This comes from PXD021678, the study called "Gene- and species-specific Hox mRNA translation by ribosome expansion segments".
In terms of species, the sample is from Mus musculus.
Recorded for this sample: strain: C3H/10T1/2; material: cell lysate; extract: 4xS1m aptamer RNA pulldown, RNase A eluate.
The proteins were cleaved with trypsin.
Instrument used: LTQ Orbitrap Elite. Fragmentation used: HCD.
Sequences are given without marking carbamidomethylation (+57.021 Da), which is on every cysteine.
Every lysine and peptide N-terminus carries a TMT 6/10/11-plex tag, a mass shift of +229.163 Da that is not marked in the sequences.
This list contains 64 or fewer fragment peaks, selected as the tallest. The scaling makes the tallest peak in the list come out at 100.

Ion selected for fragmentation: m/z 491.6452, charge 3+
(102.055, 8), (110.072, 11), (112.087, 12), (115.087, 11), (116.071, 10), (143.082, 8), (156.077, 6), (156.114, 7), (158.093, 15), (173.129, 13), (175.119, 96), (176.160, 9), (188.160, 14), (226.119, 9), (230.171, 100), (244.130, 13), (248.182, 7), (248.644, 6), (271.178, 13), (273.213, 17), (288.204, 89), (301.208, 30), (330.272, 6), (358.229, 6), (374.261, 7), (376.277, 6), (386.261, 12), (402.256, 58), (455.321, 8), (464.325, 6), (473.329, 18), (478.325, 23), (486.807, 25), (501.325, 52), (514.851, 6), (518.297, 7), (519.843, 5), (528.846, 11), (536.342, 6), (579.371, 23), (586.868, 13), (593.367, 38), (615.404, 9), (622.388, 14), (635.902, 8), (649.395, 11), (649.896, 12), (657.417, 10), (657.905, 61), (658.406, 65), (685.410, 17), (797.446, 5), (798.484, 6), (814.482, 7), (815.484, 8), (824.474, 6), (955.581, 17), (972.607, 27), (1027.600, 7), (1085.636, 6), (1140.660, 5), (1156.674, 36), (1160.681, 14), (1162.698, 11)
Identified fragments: 175.119 [y1] | 288.204 [y2] | 518.297 [y4] | 972.607 [y6] | 486.807 [y6^2] | 536.342 [y7^2] | 586.868 [y8^2] | 301.208 [b1] | 402.256 [b2] | 501.325 [b3] | 478.325 [b5^2] | 528.846 [b6^2] | 593.367 [b7^2] | 158.093 [y1-NH3] | 271.178 [y2-NH3] | 955.581 [y6-NH3] | 519.843 [b6-H2O^2] | 273.213 [a1] | 374.261 [a2] | 473.329 [a3] | 455.321 [internal PK] | 685.410 [internal PKTE] | 102.055 [immonium E] | 112.087 [immonium R-NH3] | 230.171 [cleaved tag]
Best candidate: ATVPKTEIR
Certainty: very strong
Modifications: only the fixed ones | Mass error: +0.7 ppm | Intensity explained: 59% | Protein: Small ribosomal subunit protein eS24 (Rps24, P62849) | Protein positions: 33-41 | Species: Mus musculus | Observed mass: 1471.914 Da | Stretches of unproven order: P4-K5